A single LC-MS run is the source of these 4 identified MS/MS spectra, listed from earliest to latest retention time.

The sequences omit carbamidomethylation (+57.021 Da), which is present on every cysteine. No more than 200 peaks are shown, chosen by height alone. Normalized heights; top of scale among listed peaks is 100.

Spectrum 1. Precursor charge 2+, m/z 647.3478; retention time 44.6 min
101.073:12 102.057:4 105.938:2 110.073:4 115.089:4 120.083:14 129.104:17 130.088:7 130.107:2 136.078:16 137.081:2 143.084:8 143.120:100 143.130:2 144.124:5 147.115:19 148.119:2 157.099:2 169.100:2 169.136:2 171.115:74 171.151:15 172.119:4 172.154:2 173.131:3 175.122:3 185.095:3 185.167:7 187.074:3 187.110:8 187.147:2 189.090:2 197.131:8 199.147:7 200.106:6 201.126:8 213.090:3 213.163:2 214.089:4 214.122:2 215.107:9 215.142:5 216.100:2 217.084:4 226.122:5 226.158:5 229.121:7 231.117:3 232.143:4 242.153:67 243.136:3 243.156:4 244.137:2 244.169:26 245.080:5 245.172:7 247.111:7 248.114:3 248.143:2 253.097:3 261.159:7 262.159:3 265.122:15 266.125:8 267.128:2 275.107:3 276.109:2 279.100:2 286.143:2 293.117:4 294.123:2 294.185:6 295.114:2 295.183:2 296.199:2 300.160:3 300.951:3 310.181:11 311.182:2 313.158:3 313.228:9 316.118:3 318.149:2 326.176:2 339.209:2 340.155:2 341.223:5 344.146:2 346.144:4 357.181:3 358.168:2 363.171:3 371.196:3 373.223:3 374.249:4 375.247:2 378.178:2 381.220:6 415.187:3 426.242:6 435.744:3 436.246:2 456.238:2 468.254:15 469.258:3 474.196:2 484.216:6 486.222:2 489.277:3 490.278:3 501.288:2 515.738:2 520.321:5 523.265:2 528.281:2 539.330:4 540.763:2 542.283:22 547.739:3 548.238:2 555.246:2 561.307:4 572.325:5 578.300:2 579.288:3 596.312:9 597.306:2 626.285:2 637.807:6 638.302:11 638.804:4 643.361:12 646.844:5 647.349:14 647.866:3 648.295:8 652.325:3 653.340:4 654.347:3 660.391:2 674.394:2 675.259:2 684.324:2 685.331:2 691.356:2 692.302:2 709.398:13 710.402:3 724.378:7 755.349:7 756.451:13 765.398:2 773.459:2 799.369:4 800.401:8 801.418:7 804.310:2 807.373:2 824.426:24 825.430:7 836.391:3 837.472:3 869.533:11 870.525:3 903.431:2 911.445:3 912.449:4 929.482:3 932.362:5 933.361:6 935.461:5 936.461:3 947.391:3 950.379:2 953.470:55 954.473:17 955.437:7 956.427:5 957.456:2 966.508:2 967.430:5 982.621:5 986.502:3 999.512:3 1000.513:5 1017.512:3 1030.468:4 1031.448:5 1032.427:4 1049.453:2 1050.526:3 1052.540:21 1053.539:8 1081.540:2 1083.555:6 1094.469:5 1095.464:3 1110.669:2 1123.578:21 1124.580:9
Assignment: GIAVEDLQSAYK - firm
Precursor neutral mass: 1292.681 Da
Fragment annotation: 143.120 -> a2 | 171.115 -> b2 | 242.153 -> b3 | 953.470 -> y8 | 824.426 -> y7 | 1123.578 -> y10 | 1052.540 -> y9 | 147.115 -> y1 | 129.104 -> y1-H2O | 954.473 -> y8 13C | 136.078 -> imm. Y | 468.254 -> y4 | 647.349 -> precursor++ | 709.398 -> y6 | 101.073 -> imm. Q | 310.181 -> y2 | 1124.580 -> y10 13C | 596.312 -> y5 | 313.228 -> a4 | 1053.539 -> y9 13C | 201.126 -> internal-VE-CO | 130.088 -> y1-NH3 | 825.430 -> y7 13C | 229.121 -> internal-VE | 381.220 -> y3 | 341.223 -> b4 | 935.461 -> y8-H2O | 144.124 -> a2 13C | 245.080 -> internal-ED | 217.084 -> internal-ED-CO | 102.057 -> imm. E | 243.156 -> b3 13C | 172.119 -> b2 13C | 710.402 -> y6 13C | 300.160 -> internal-AVE | 579.288 -> y5-NH3 | 415.187 -> internal-AVED | 357.181 -> internal-DLQ | 936.461 -> y8-H2O 13C | 469.258 -> y4 13C | 137.081 -> imm. Y 13C | 340.155 -> internal-EDL-H2O | 578.300 -> y5-H2O | 966.508 -> b10-H2O | 358.168 -> internal-EDL | 148.119 -> y1 13C | 216.100 -> internal-QS | 311.182 -> y2 13C | 130.107 -> y1-H2O 13C
Probably mixed in: SPQLLIAAQPTR (2+, m/z 647.89): 175.122 -> y1 | 185.095 -> b2 | 313.158 -> b3 | 373.223 -> y3 | 426.242 -> b4 | 501.288 -> y4 | 539.330 -> b5 | 572.325 -> y5 | 643.361 -> y6 | 756.451 -> y7 | 869.533 -> y8 | 982.621 -> y9

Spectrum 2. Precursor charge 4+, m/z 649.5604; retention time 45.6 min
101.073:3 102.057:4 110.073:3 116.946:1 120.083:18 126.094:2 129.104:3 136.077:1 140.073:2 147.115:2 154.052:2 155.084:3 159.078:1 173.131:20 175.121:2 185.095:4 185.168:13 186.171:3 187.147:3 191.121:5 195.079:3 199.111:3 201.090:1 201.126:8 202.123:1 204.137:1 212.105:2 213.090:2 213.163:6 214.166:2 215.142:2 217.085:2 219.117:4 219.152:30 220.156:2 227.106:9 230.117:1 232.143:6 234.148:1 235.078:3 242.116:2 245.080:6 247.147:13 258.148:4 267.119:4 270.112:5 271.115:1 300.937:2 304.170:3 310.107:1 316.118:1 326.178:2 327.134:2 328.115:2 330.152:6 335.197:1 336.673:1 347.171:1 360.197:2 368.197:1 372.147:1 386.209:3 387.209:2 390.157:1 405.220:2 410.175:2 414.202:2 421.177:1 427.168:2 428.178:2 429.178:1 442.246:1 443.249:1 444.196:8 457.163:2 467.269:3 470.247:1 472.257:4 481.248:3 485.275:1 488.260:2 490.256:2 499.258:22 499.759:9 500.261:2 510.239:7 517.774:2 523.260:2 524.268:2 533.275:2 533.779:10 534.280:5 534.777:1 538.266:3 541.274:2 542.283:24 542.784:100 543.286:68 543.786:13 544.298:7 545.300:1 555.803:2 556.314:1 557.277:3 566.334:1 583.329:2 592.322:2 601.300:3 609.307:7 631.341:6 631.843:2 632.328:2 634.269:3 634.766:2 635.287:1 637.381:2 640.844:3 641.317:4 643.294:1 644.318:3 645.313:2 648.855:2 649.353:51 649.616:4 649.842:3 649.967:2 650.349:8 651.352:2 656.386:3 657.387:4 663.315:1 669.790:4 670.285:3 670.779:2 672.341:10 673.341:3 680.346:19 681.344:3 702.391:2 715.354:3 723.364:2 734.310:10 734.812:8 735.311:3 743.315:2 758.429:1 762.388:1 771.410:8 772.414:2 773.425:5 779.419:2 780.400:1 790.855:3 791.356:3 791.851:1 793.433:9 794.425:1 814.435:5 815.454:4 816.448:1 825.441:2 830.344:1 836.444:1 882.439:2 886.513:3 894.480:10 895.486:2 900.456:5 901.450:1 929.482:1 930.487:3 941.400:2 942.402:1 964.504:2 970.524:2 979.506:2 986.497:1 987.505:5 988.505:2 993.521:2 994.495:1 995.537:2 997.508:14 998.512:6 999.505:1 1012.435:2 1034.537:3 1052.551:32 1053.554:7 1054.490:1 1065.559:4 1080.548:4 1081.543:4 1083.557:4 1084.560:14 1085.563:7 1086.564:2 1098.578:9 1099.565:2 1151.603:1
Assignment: QTDEATMAHWNAELPEVAEHTSK - good
Precursor neutral mass: 2594.212 Da
Fragment annotation: 499.258 -> y9++ | 997.508 -> y9 | 672.341 -> y6 | 734.310 -> b13-H2O++ | 499.759 -> y9++ 13C | 734.812 -> b13-H2O++ 13C | 771.410 -> y7 | 998.512 -> y9 13C | 900.456 -> y8 | 102.057 -> imm. E | 669.790 -> b12-H2O++ | 472.257 -> y4 | 735.311 -> b13-H2O++ 13C2 | 601.300 -> y5 | 790.855 -> b14-H2O++ | 791.356 -> b14-H2O++ 13C | 634.269 -> b11-H2O++ | 386.209 -> y7++ | 110.073 -> imm. H | 101.073 -> a1 | 673.341 -> y6 13C | 129.104 -> y1-H2O | 457.163 -> b4-NH3 | 327.134 -> b3-H2O | 772.414 -> y7 13C | 147.115 -> y1 | 328.115 -> b3-NH3 | 500.261 -> y9++ 13C2 | 743.315 -> b13++ | 979.506 -> y9-H2O | 555.803 -> y10++ | 490.256 -> y9-H2O++ | 213.090 -> b2-NH3 | 634.766 -> b11-H2O++ 13C | 882.439 -> y8-H2O | 212.105 -> b2-H2O | 335.197 -> y3 | 234.148 -> y2 | 230.117 -> b2 | 830.344 -> b8-H2O | 791.851 -> b14-H2O++ 13C2 | 202.123 -> a2 | 336.673 -> y6++

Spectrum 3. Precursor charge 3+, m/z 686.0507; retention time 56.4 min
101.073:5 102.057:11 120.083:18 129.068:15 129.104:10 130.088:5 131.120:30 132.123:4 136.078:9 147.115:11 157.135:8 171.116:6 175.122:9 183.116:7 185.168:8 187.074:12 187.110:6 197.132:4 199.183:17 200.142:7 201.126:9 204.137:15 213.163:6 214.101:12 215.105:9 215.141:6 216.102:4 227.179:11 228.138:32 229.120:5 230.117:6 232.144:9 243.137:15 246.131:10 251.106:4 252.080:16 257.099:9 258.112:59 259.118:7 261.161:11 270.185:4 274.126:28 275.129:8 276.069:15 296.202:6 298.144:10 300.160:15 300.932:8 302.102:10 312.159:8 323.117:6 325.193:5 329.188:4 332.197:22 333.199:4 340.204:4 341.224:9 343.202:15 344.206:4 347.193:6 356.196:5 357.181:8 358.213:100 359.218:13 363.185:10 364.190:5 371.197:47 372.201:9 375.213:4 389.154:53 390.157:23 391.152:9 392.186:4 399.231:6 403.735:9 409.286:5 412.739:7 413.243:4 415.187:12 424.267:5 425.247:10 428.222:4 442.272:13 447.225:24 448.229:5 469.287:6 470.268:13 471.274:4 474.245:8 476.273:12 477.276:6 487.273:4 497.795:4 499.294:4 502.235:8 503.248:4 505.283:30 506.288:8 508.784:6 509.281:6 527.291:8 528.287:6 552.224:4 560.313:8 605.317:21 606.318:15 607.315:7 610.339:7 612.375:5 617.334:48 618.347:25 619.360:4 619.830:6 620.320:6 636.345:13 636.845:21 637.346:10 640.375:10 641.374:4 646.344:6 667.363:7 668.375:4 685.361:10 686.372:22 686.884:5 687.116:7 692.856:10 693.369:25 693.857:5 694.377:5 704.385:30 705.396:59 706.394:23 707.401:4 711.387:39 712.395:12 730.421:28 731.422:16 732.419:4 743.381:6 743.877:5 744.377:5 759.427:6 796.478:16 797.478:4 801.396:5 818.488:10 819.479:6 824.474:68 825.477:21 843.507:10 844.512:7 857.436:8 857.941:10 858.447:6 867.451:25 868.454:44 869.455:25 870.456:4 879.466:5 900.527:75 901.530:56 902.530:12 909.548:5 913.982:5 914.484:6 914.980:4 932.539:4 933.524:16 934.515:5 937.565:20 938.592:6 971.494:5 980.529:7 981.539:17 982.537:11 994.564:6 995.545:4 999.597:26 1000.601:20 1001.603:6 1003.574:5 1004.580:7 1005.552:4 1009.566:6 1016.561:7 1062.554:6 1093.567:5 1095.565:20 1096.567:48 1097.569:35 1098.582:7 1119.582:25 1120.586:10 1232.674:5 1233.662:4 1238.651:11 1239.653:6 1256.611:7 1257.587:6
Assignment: RPVAGETIIGEDLSLFPGGK - firm
Precursor neutral mass: 2055.130 Da
Fragment annotation: 358.213 -> y4 | 824.474 -> b8 | 705.396 -> y7 | 258.112 -> internal-AGE | 711.387 -> b7 | 228.138 -> internal-VAG | 505.283 -> y5 | 1119.582 -> y11 | 706.394 -> y7 13C | 825.477 -> b8 13C | 937.565 -> b9 | 120.083 -> imm. F | 933.524 -> y9 | 796.478 -> a8 | 204.137 -> y2 | 300.160 -> internal-IGE | 359.218 -> y4 13C | 712.395 -> b7 13C | 415.187 -> internal-IGED | 102.057 -> imm. E | 1238.651 -> b12 | 261.161 -> y3 | 147.115 -> y1 | 129.104 -> y1-H2O | 302.102 -> internal-GED | 1120.586 -> y11 13C | 818.488 -> y8 | 232.144 -> b5-H2O++ | 403.735 -> b8-H2O++ | 357.181 -> internal-VAGE | 506.288 -> y5 13C | 610.339 -> b6 | 259.118 -> internal-AGE 13C | 667.363 -> b13-H2O++ | 412.739 -> b8++ | 1062.554 -> y10 | 469.287 -> b9++ | 619.830 -> b12++ | 347.193 -> b7-H2O++ | 1239.653 -> b12 13C | 187.110 -> y2-NH3 | 130.088 -> y1-NH3 | 356.196 -> b7++ | 1232.674 -> y12 | 325.193 -> internal-PVAG | 497.795 -> b10++ | 707.401 -> y7 13C2 | 413.243 -> internal-IIGE | 797.478 -> a8 13C | 340.204 -> y4-H2O
Probably mixed in: LCDLYVEIMGR (2+, m/z 684.85): 175.122 -> y1 | 274.126 -> b2 | 363.185 -> y3 | 389.154 -> b3 | 476.273 -> y4 | 502.235 -> b4 | 605.317 -> y5 | 704.385 -> y6 | 867.451 -> y7 | 1095.565 -> y9

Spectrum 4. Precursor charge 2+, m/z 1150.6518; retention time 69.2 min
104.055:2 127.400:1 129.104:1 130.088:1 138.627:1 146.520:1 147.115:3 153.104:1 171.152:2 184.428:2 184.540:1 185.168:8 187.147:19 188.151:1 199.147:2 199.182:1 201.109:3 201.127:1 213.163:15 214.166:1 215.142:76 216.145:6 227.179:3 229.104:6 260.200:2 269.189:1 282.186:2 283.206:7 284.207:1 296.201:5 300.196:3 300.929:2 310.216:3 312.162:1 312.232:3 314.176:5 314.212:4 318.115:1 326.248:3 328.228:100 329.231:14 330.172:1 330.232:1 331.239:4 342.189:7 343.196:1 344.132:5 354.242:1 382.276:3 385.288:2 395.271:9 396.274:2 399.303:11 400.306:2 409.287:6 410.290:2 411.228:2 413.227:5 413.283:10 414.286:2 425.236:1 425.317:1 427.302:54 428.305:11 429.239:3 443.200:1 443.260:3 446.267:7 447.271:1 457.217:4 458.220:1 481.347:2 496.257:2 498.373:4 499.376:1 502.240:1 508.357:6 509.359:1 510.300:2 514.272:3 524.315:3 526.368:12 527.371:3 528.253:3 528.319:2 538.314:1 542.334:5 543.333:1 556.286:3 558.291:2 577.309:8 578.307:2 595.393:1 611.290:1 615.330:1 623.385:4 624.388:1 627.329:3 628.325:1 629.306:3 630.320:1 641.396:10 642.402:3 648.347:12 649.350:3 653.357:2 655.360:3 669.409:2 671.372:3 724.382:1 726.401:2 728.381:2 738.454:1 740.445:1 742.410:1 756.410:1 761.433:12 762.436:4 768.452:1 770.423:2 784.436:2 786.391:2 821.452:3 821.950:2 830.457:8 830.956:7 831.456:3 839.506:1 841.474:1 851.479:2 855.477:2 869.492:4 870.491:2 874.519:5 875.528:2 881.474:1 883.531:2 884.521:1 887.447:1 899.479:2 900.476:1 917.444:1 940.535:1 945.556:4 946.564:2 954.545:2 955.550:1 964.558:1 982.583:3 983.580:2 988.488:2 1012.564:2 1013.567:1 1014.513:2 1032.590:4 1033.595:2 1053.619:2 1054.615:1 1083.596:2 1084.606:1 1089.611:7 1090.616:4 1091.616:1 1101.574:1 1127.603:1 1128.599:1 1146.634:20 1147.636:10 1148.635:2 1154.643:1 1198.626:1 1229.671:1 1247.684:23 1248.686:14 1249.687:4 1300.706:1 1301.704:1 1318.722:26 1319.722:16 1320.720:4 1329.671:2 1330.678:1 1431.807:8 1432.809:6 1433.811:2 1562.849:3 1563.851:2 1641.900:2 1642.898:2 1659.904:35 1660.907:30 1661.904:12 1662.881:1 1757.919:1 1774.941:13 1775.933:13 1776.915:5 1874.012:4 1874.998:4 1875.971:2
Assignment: TLIVVDPMLATGGSAILAMDALK - firm
Precursor neutral mass: 2299.289 Da
Fragment annotation: 328.228 -> b3 | 215.142 -> b2 | 427.302 -> b4 | 1659.904 -> y17 | 1660.907 -> y17 13C | 1318.722 -> y14 | 1247.684 -> y13 | 1146.634 -> y12 | 187.147 -> a2 | 1319.722 -> y14 13C | 213.163 -> internal-IV | 329.231 -> b3 13C | 1248.686 -> y13 13C | 1775.933 -> y18 13C | 1774.941 -> y18 | 526.368 -> b5 | 648.347 -> y6 | 761.433 -> y7 | 1661.904 -> y17 13C2 | 399.303 -> a4 | 428.305 -> b4 13C | 1147.636 -> y12 13C | 641.396 -> b6 | 577.309 -> y5 | 830.457 -> y17++ | 1431.807 -> y15 | 185.168 -> internal-IV-CO | 1089.611 -> y11 | 342.189 -> internal-PML | 830.956 -> y17++ 13C | 446.267 -> y4 | 409.287 -> b4-H2O | 229.104 -> internal-PM | 216.145 -> b2 13C | 508.357 -> b5-H2O | 1432.809 -> y15 13C | 314.176 -> internal-VVD | 874.519 -> y8 | 344.132 -> internal-DPM | 413.227 -> internal-PMLA | 498.373 -> a5 | 762.436 -> y7 13C | 1320.720 -> y14 13C2 | 945.556 -> y9 | 1874.012 -> y19 | 314.212 -> y3-NH3 | 331.239 -> y3 | 457.217 -> internal-DPML | 1249.687 -> y13 13C2 | 623.385 -> b6-H2O | 1090.616 -> y11 13C | 869.492 -> b8 | 1032.590 -> y10 | 831.456 -> y17++ 13C2 | 982.583 -> b9 | 649.350 -> y6 13C | 227.179 -> internal-LI | 527.371 -> b5 13C | 312.232 -> internal-IVV | 310.216 -> b3-H2O | 326.248 -> internal-LIV | 1562.849 -> y16 | 642.402 -> b6 13C | 201.109 -> internal-PM-CO | 429.239 -> y4-NH3 | 821.452 -> y17-H2O++ | 147.115 -> y1 | 1148.635 -> y12 13C2 | 1563.851 -> y16 13C | 400.306 -> a4 13C | 260.200 -> y2 | 821.950 -> y17-H2O++ 13C | 1033.595 -> y10 13C | 411.228 -> internal-VVDP | 104.055 -> imm. M | 199.147 -> internal-VV | 870.491 -> b8 13C | 1053.619 -> b10 | 171.152 -> internal-VV-CO | 946.564 -> y9 13C | 1433.811 -> y15 13C2 | 578.307 -> y5 13C | 983.580 -> b9 13C | 851.479 -> b8-H2O | 1642.898 -> y17-H2O 13C | 875.528 -> y8 13C | 410.290 -> b4-H2O 13C | 1641.900 -> y17-H2O | 188.151 -> a2 13C | 509.359 -> b5-H2O 13C | 214.166 -> internal-IV 13C | 312.162 -> internal-VDP | 1300.706 -> y14-H2O | 129.104 -> y1-H2O | 318.115 -> internal-AMD | 1054.615 -> b10 13C | 130.088 -> y1-NH3 | 447.271 -> y4 13C | 738.454 -> b7 | 624.388 -> b6-H2O 13C | 343.196 -> internal-PML 13C | 199.182 -> internal-LI-CO | 1301.704 -> y14-H2O 13C | 425.317 -> internal-LIVV | 458.220 -> internal-DPML 13C | 1091.616 -> y11 13C2 | 443.200 -> internal-VDPM | 330.232 -> b3 13C2 | 1229.671 -> y13-H2O | 964.558 -> b9-H2O | 1757.919 -> y18-NH3 | 499.376 -> a5 13C

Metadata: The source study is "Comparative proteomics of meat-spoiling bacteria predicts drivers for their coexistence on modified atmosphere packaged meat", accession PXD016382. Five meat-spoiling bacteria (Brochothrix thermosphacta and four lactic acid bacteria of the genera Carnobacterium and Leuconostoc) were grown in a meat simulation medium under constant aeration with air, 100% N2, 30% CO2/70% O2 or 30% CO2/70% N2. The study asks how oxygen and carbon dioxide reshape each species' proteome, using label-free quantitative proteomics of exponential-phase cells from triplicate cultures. Recorded for this sample: material: bacterial cells; medium: meat simulation medium; time: exponential growth phase. The protease here was trypsin. Spectra were acquired by HCD fragmentation; the instrument was Q Exactive HF-X.